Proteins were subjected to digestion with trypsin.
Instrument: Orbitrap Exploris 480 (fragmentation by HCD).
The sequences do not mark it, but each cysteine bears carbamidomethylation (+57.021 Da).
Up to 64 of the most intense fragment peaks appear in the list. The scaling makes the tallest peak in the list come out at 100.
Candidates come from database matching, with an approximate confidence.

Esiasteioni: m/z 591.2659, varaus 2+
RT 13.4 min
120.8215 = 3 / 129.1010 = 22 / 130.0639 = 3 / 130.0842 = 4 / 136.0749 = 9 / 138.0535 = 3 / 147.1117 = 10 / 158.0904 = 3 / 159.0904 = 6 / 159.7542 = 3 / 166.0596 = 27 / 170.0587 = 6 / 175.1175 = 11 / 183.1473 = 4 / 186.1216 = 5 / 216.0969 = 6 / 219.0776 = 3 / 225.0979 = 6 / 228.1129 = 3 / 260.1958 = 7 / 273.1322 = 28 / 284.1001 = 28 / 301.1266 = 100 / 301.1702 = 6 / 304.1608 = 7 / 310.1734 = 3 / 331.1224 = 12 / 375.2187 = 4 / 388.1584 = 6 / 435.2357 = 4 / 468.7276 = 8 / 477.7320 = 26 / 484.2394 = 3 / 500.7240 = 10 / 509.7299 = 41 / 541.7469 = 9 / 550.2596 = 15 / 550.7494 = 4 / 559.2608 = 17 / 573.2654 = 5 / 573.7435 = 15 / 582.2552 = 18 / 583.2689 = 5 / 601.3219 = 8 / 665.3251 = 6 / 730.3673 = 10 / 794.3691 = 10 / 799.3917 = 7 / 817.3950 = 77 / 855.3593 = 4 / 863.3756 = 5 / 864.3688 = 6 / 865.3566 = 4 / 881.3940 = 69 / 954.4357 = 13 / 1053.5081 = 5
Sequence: YHSETELM(+15.99)R
Confidence in the match: confident, 99%
Other candidates: none close
Formula: C49H76N14O18S; Error: -0.9 ppm; Matched intensity: 63%; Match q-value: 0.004; Observed mass: 1180.517 Da; Residues the ladder does not order: T5-E6, L7-M8
Fragment assignments: Y immonium at 136.0749, y(1)-NH3 at 158.0904, y(1) at 175.1175, internal HS at 225.0979, a(2) at 273.1322, b(2) at 301.1266, b(3) at 388.1584, y(3) at 435.2357, y(8)-CH4SO++ at 477.7320, y(8)-H2O++ at 500.7240, y(8)++ at 509.7299, precursor-CH4SO++ at 559.2608, precursor-H2O++ at 582.2552, y(5)-CH4SO at 601.3219, y(5) at 665.3251, y(6)-CH4SO at 730.3673, y(6) at 794.3691, y(7)-CH4SO at 817.3950, y(7)-NH3 at 864.3688, y(7) at 881.3940